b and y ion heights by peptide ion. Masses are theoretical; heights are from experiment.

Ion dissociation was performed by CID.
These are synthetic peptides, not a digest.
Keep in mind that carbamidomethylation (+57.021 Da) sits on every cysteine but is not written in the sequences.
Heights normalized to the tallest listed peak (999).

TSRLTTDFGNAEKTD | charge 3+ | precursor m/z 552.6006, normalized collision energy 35
mz 173.0977 | ab 5 | assignment b3++
mz 182.0974 | ab 1 | assignment y3++
mz 189.0870 | ab 11 | assignment b2
mz 235.0925 | ab 177 | assignment y2
mz 280.1635 | ab 10 | assignment b5++
mz 282.1372 | ab 23 | assignment y5++
mz 330.6874 | ab 59 | assignment b6++
mz 339.1587 | ab 99 | assignment y6++
mz 345.1881 | ab 55 | assignment b3
mz 363.1874 | ab 186 | assignment y3
mz 367.6694 | ab 86 | assignment y7++
mz 388.2009 | ab 122 | assignment b7++
mz 441.2036 | ab 290 | assignment y8++
mz 458.2722 | ab 43 | assignment b4
mz 461.7351 | ab 422 | assignment b8++
mz 490.2458 | ab 323 | assignment b9++
mz 492.2300 | ab 570 | assignment y4
mz 498.7171 | ab 116 | assignment y9++
mz 547.2673 | ab 2 | assignment b10++
mz 559.3198 | ab 72 | assignment b5
mz 563.2672 | ab 484 | assignment y5
mz 582.7858 | ab 481 | assignment b11++
mz 599.7648 | ab 15 | assignment y11++
mz 647.3071 | ab 270 | assignment b12++
mz 656.3068 | ab 26 | assignment y12++
mz 660.3675 | ab 153 | assignment b6
mz 677.3101 | ab 331 | assignment y6
mz 711.3546 | ab 435 | assignment b13++
mz 734.3315 | ab 433 | assignment y7
mz 734.3574 | ab 433 | assignment y13++
mz 761.8784 | ab 999 | assignment b14++
mz 775.3945 | ab 357 | assignment b7
mz 881.4000 | ab 60 | assignment y8
mz 922.4629 | ab 166 | assignment b8
mz 979.4843 | ab 139 | assignment b9
mz 996.4269 | ab 13 | assignment y9
mz 1093.5272 | ab 9 | assignment b10
mz 1097.4746 | ab 3 | assignment y10
mz 1164.5643 | ab 7 | assignment b11
mz 1293.6069 | ab 38 | assignment b12

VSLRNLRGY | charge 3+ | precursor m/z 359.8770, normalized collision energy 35
mz 182.0812 | ab 31 | assignment y1
mz 187.1077 | ab 50 | assignment b2
mz 198.1055 | ab 1 | assignment y3++
mz 228.6501 | ab 6 | assignment b4++
mz 239.1026 | ab 4 | assignment y2
mz 254.6475 | ab 3 | assignment y4++
mz 285.6715 | ab 2 | assignment b5++
mz 300.1918 | ab 1 | assignment b3
mz 311.6690 | ab 2 | assignment y5++
mz 342.2136 | ab 9 | assignment b6++
mz 389.7196 | ab 16 | assignment y6++
mz 395.2037 | ab 17 | assignment y3
mz 420.2641 | ab 8 | assignment b7++
mz 446.2616 | ab 341 | assignment y7++
mz 448.7749 | ab 5 | assignment b8++
mz 456.2929 | ab 2 | assignment b4
mz 489.7776 | ab 999 | assignment y8++
mz 508.2878 | ab 4 | assignment y4
mz 570.3358 | ab 1 | assignment b5
mz 622.3307 | ab 4 | assignment y5
mz 683.4199 | ab 1 | assignment b6
mz 778.4318 | ab 1 | assignment y6

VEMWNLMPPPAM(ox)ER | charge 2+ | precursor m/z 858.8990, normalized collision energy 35
mz 304.1616 | ab 2 | assignment y2
mz 360.1588 | ab 2 | assignment b3
mz 451.1969 | ab 11 | assignment y3
mz 546.2381 | ab 11 | assignment b4
mz 586.2836 | ab 2 | assignment y10++
mz 619.2868 | ab 13 | assignment y5
mz 660.2810 | ab 13 | assignment b5
mz 679.3232 | ab 11 | assignment y11++
mz 716.3396 | ab 29 | assignment y6
mz 744.8434 | ab 21 | assignment y12++
mz 773.3651 | ab 143 | assignment b6
mz 809.3647 | ab 6 | assignment y13++
mz 813.3923 | ab 999 | assignment y7
mz 904.4056 | ab 412 | assignment b7
mz 944.4329 | ab 161 | assignment y8
mz 1001.4583 | ab 15 | assignment b8
mz 1057.5168 | ab 18 | assignment y9
mz 1098.5111 | ab 6 | assignment b9
mz 1171.5598 | ab 15 | assignment y10
mz 1195.5638 | ab 33 | assignment b10
mz 1266.6010 | ab 13 | assignment b11
mz 1357.6392 | ab 2 | assignment y11
mz 1413.6364 | ab 6 | assignment b12
mz 1542.6790 | ab 7 | assignment b13

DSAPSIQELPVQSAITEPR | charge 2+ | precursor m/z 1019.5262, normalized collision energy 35
mz 371.1561 | ab 6 | assignment b4
mz 401.2143 | ab 22 | assignment y3
mz 458.1881 | ab 6 | assignment b5
mz 502.2620 | ab 73 | assignment y4
mz 549.3011 | ab 3 | assignment y10++
mz 571.2722 | ab 32 | assignment b6
mz 605.8431 | ab 2 | assignment y11++
mz 615.3461 | ab 51 | assignment y5
mz 670.3644 | ab 20 | assignment y12++
mz 686.3832 | ab 43 | assignment y6
mz 699.3308 | ab 19 | assignment b7
mz 734.3937 | ab 7 | assignment y13++
mz 773.4152 | ab 89 | assignment y7
mz 828.3734 | ab 59 | assignment b8
mz 834.4518 | ab 5 | assignment y15++
mz 882.9781 | ab 482 | assignment y16++
mz 901.4738 | ab 73 | assignment y8
mz 918.4967 | ab 149 | assignment y17++
mz 941.4575 | ab 264 | assignment b9
mz 962.0128 | ab 32 | assignment y18++
mz 1000.5422 | ab 12 | assignment y9
mz 1038.5103 | ab 4 | assignment b10
mz 1097.5950 | ab 999 | assignment y10
mz 1137.5786 | ab 33 | assignment b11
mz 1210.6790 | ab 213 | assignment y11
mz 1265.6372 | ab 37 | assignment b12
mz 1339.7216 | ab 129 | assignment y12
mz 1352.6692 | ab 16 | assignment b13
mz 1423.7063 | ab 22 | assignment b14
mz 1467.7802 | ab 199 | assignment y13
mz 1536.7904 | ab 56 | assignment b15
mz 1580.8643 | ab 15 | assignment y14
mz 1637.8381 | ab 22 | assignment b16
mz 1667.8962 | ab 7 | assignment y15
mz 1764.9491 | ab 4 | assignment y16
mz 1766.8807 | ab 66 | assignment b17
mz 1835.9862 | ab 1 | assignment y17
mz 1863.9335 | ab 4 | assignment b18

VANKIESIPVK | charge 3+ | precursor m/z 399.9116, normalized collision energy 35
mz 147.1128 | ab 18 | assignment y1
mz 171.1128 | ab 111 | assignment b2
mz 172.1206 | ab 16 | assignment y3++
mz 207.1290 | ab 1 | assignment b4++
mz 246.1812 | ab 4 | assignment y2
mz 263.6710 | ab 5 | assignment b5++
mz 272.1787 | ab 4 | assignment y5++
mz 285.1557 | ab 5 | assignment b3
mz 328.1923 | ab 52 | assignment b6++
mz 336.7000 | ab 3 | assignment y6++
mz 343.2340 | ab 171 | assignment y3
mz 371.7083 | ab 10 | assignment b7++
mz 393.2420 | ab 8 | assignment y7++
mz 413.2507 | ab 11 | assignment b4
mz 428.2504 | ab 17 | assignment b8++
mz 456.3181 | ab 14 | assignment y4
mz 457.2895 | ab 29 | assignment y8++
mz 476.7767 | ab 11 | assignment b9++
mz 514.3110 | ab 999 | assignment y9++
mz 526.3110 | ab 13 | assignment b10++
mz 526.3348 | ab 13 | assignment b5
mz 543.3501 | ab 72 | assignment y5
mz 549.8295 | ab 549 | assignment y10++
mz 655.3774 | ab 11 | assignment b6
mz 672.3926 | ab 43 | assignment y6
mz 742.4094 | ab 35 | assignment b7
mz 785.4767 | ab 28 | assignment y7
mz 855.4935 | ab 11 | assignment b8
mz 913.5717 | ab 1 | assignment y8
mz 952.5462 | ab 1 | assignment b9

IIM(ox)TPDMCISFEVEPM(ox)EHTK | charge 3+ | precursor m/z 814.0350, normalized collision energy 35
mz 248.1605 | ab 7 | assignment y2
mz 331.1523 | ab 4 | assignment y5++
mz 374.2108 | ab 70 | assignment b3
mz 379.6787 | ab 22 | assignment y6++
mz 385.2194 | ab 7 | assignment y3
mz 444.2000 | ab 6 | assignment y7++
mz 475.2585 | ab 38 | assignment b4
mz 493.7342 | ab 12 | assignment y8++
mz 514.2620 | ab 5 | assignment y4
mz 572.3112 | ab 6 | assignment b5
mz 661.2974 | ab 11 | assignment y5
mz 675.3057 | ab 29 | assignment y11++
mz 687.3382 | ab 11 | assignment b6
mz 758.3502 | ab 96 | assignment y6
mz 818.3787 | ab 5 | assignment b7
mz 877.3834 | ab 49 | assignment y14++
mz 887.3928 | ab 50 | assignment y7
mz 934.8968 | ab 49 | assignment y15++
mz 978.4093 | ab 3 | assignment b8
mz 983.4232 | ab 786 | assignment y16++
mz 986.4612 | ab 48 | assignment y8
mz 1033.9470 | ab 657 | assignment y17++
mz 1091.4934 | ab 19 | assignment b9
mz 1096.9722 | ab 6 | assignment b18++
mz 1107.4647 | ab 999 | assignment y18++
mz 1115.5038 | ab 17 | assignment y9
mz 1164.0067 | ab 14 | assignment y19++
mz 1178.5254 | ab 11 | assignment b10
mz 1262.5721 | ab 10 | assignment y10
mz 1325.5939 | ab 9 | assignment b11
mz 1349.6042 | ab 22 | assignment y11
mz 1454.6365 | ab 17 | assignment b12
mz 1462.6882 | ab 8 | assignment y12
mz 1553.7048 | ab 2 | assignment b13
mz 1622.7189 | ab 1 | assignment y13
mz 1682.7474 | ab 2 | assignment b14
mz 1753.7594 | ab 3 | assignment y14

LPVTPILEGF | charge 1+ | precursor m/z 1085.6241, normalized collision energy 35
mz 310.2125 | ab 5 | assignment b3
mz 352.1503 | ab 8 | assignment y3
mz 411.2602 | ab 58 | assignment b4
mz 465.2344 | ab 70 | assignment y4
mz 508.3130 | ab 95 | assignment b5
mz 578.3184 | ab 12 | assignment y5
mz 621.3970 | ab 347 | assignment b6
mz 675.3712 | ab 999 | assignment y6
mz 734.4811 | ab 248 | assignment b7
mz 776.4189 | ab 371 | assignment y7
mz 863.5237 | ab 622 | assignment b8
mz 875.4873 | ab 15 | assignment y8
mz 920.5452 | ab 199 | assignment b9
mz 972.5400 | ab 107 | assignment y9

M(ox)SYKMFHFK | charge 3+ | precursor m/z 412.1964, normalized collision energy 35
mz 147.1128 | ab 51 | assignment y1
mz 216.1237 | ab 79 | assignment y3++
mz 235.0747 | ab 79 | assignment b2
mz 263.6201 | ab 19 | assignment b4++
mz 289.6579 | ab 81 | assignment y4++
mz 294.1812 | ab 157 | assignment y2
mz 329.1404 | ab 23 | assignment b5++
mz 355.1782 | ab 209 | assignment y5++
mz 398.1380 | ab 100 | assignment b3
mz 402.6746 | ab 430 | assignment b6++
mz 419.2256 | ab 100 | assignment y6++
mz 431.2401 | ab 231 | assignment y3
mz 471.2040 | ab 156 | assignment b7++
mz 500.7573 | ab 582 | assignment y7++
mz 526.2330 | ab 125 | assignment b4
mz 544.2733 | ab 999 | assignment y8++
mz 544.7382 | ab 999 | assignment b8++
mz 578.3085 | ab 236 | assignment y4
mz 657.2735 | ab 80 | assignment b5
mz 709.3490 | ab 126 | assignment y5
mz 804.3419 | ab 37 | assignment b6
mz 837.4440 | ab 12 | assignment y6
mz 941.4008 | ab 10 | assignment b7

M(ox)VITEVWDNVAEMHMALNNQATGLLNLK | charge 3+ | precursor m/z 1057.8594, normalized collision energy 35
mz 329.2183 | ab 10 | assignment y6++
mz 360.1952 | ab 85 | assignment b3
mz 374.2398 | ab 12 | assignment y3
mz 379.7422 | ab 11 | assignment y7++
mz 415.2607 | ab 17 | assignment y8++
mz 461.2428 | ab 31 | assignment b4
mz 479.2900 | ab 21 | assignment y9++
mz 487.3239 | ab 39 | assignment y4
mz 536.3115 | ab 9 | assignment y10++
mz 590.2854 | ab 57 | assignment b5
mz 593.3329 | ab 27 | assignment y11++
mz 600.4079 | ab 15 | assignment y5
mz 657.4294 | ab 64 | assignment y6
mz 685.3936 | ab 26 | assignment y13++
mz 689.3538 | ab 113 | assignment b6
mz 758.4771 | ab 125 | assignment y7
mz 819.4432 | ab 58 | assignment y15++
mz 829.5142 | ab 106 | assignment y8
mz 836.3789 | ab 63 | assignment b14++
mz 875.4332 | ab 58 | assignment b7
mz 884.9635 | ab 77 | assignment y16++
mz 901.8992 | ab 48 | assignment b15++
mz 937.4177 | ab 77 | assignment b16++
mz 949.4847 | ab 153 | assignment y17++
mz 957.5728 | ab 102 | assignment y9
mz 985.0034 | ab 199 | assignment y18++
mz 990.4601 | ab 103 | assignment b8
mz 993.9597 | ab 178 | assignment b17++
mz 1034.5375 | ab 85 | assignment y19++
mz 1050.9812 | ab 3 | assignment b18++
mz 1071.6157 | ab 65 | assignment y10
mz 1091.5590 | ab 219 | assignment y20++
mz 1104.5031 | ab 85 | assignment b9
mz 1108.0027 | ab 59 | assignment b19++
mz 1149.0725 | ab 287 | assignment y21++
mz 1172.0320 | ab 47 | assignment b20++
mz 1185.6586 | ab 110 | assignment y11
mz 1203.5714 | ab 94 | assignment b10
mz 1207.5505 | ab 94 | assignment b21++
mz 1242.1122 | ab 837 | assignment y22++
mz 1258.0743 | ab 41 | assignment b22++
mz 1274.6085 | ab 77 | assignment b11
mz 1286.5851 | ab 33 | assignment b23++
mz 1291.6464 | ab 616 | assignment y23++
mz 1298.7427 | ab 85 | assignment y12
mz 1343.1271 | ab 95 | assignment b24++
mz 1356.1676 | ab 290 | assignment y24++
mz 1369.7798 | ab 61 | assignment y13
mz 1399.6692 | ab 81 | assignment b25++
mz 1403.6511 | ab 21 | assignment b12
mz 1406.6915 | ab 999 | assignment y25++
mz 1456.6906 | ab 82 | assignment b26++
mz 1463.2335 | ab 286 | assignment y26++
mz 1500.8203 | ab 81 | assignment y14
mz 1512.7677 | ab 78 | assignment y27++
mz 1513.2327 | ab 78 | assignment b27++
mz 1534.6917 | ab 29 | assignment b13
mz 1637.8792 | ab 24 | assignment y15
mz 1671.7505 | ab 35 | assignment b14
mz 1768.9197 | ab 21 | assignment y16
mz 1802.7910 | ab 4 | assignment b15
mz 1873.8281 | ab 14 | assignment b16
mz 1897.9623 | ab 7 | assignment y17
mz 1968.9994 | ab 27 | assignment y18
mz 1986.9122 | ab 6 | assignment b17

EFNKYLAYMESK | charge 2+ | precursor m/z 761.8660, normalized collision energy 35
mz 234.1448 | ab 129 | assignment y2
mz 277.1183 | ab 59 | assignment b2
mz 363.1874 | ab 37 | assignment y3
mz 391.1612 | ab 43 | assignment b3
mz 398.2054 | ab 3 | assignment b6++
mz 421.2098 | ab 10 | assignment y7++
mz 433.7240 | ab 13 | assignment b7++
mz 494.2279 | ab 223 | assignment y4
mz 515.2556 | ab 17 | assignment b8++
mz 519.2562 | ab 83 | assignment b4
mz 566.7890 | ab 52 | assignment y9++
mz 623.8105 | ab 166 | assignment y10++
mz 645.2972 | ab 28 | assignment b10++
mz 657.2913 | ab 341 | assignment y5
mz 682.3195 | ab 119 | assignment b5
mz 688.8132 | ab 22 | assignment b11++
mz 697.3447 | ab 210 | assignment y11++
mz 728.3284 | ab 561 | assignment y6
mz 795.4036 | ab 106 | assignment b6
mz 841.4124 | ab 603 | assignment y7
mz 866.4407 | ab 70 | assignment b7
mz 1004.4758 | ab 999 | assignment y8
mz 1029.5040 | ab 46 | assignment b8
mz 1132.5707 | ab 97 | assignment y9
mz 1160.5444 | ab 106 | assignment b9
mz 1246.6136 | ab 63 | assignment y10
mz 1289.5870 | ab 190 | assignment b10
mz 1376.6191 | ab 38 | assignment b11
mz 1393.6820 | ab 11 | assignment y11

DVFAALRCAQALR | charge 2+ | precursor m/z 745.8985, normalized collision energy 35
mz 215.1026 | ab 5 | assignment b2
mz 288.2030 | ab 13 | assignment y2
mz 359.2401 | ab 33 | assignment y3
mz 362.1711 | ab 47 | assignment b3
mz 387.2189 | ab 7 | assignment b7++
mz 433.2082 | ab 43 | assignment b4
mz 467.2342 | ab 5 | assignment b8++
mz 487.2987 | ab 26 | assignment y4
mz 494.2794 | ab 12 | assignment y8++
mz 502.7527 | ab 12 | assignment b9++
mz 504.2453 | ab 44 | assignment b5
mz 529.7980 | ab 16 | assignment y9++
mz 558.3358 | ab 47 | assignment y5
mz 565.3166 | ab 19 | assignment y10++
mz 566.7820 | ab 11 | assignment b10++
mz 602.3006 | ab 23 | assignment b11++
mz 617.3293 | ab 32 | assignment b6
mz 638.8508 | ab 36 | assignment y11++
mz 658.8427 | ab 26 | assignment b12++
mz 688.3850 | ab 999 | assignment y12++
mz 718.3665 | ab 182 | assignment y6
mz 773.4304 | ab 44 | assignment b7
mz 874.4676 | ab 6 | assignment y7
mz 933.4611 | ab 18 | assignment b8
mz 987.5516 | ab 9 | assignment y8
mz 1004.4982 | ab 30 | assignment b9
mz 1058.5887 | ab 4 | assignment y9
mz 1129.6259 | ab 2 | assignment y10
mz 1132.5568 | ab 68 | assignment b10
mz 1203.5939 | ab 60 | assignment b11
mz 1316.6780 | ab 118 | assignment b12
mz 1375.7627 | ab 1 | assignment y12

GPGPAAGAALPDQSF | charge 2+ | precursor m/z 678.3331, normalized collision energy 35
mz 212.1030 | ab 1 | assignment b3
mz 253.1183 | ab 28 | assignment y2
mz 309.1557 | ab 2 | assignment b4
mz 380.1928 | ab 36 | assignment b5
mz 381.1768 | ab 13 | assignment y3
mz 451.2299 | ab 29 | assignment b6
mz 496.2038 | ab 13 | assignment y4
mz 508.2514 | ab 11 | assignment b7
mz 579.2885 | ab 49 | assignment b8
mz 593.2566 | ab 918 | assignment y5
mz 650.3256 | ab 197 | assignment b9
mz 706.3406 | ab 222 | assignment y6
mz 763.4097 | ab 999 | assignment b10
mz 777.3777 | ab 53 | assignment y7
mz 848.4149 | ab 13 | assignment y8
mz 860.4625 | ab 19 | assignment b11
mz 905.4363 | ab 36 | assignment y9
mz 975.4894 | ab 19 | assignment b12
mz 976.4734 | ab 64 | assignment y10
mz 1047.5105 | ab 1 | assignment y11
mz 1103.5480 | ab 92 | assignment b13
mz 1144.5634 | ab 2 | assignment y12
mz 1190.5801 | ab 19 | assignment b14
mz 1201.5848 | ab 1 | assignment y13